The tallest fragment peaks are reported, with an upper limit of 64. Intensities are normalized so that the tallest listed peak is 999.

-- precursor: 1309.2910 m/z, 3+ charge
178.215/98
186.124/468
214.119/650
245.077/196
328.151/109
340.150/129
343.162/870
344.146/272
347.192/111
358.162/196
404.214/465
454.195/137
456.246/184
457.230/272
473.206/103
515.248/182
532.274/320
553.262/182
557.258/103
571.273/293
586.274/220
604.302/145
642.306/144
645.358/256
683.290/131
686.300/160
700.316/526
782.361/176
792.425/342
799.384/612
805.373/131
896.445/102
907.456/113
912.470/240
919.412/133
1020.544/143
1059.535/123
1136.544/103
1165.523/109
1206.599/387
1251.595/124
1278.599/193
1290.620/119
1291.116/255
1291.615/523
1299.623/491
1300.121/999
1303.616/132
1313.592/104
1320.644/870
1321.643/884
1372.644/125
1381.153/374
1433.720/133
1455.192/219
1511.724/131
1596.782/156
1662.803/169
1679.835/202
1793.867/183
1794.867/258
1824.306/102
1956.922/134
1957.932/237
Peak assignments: nothing assigned
Ranked matches: not identified
Measured neutral mass: 3924.851 Da

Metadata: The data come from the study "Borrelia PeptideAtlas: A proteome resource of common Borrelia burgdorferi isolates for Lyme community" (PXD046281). The sample originates from Borreliella burgdorferi.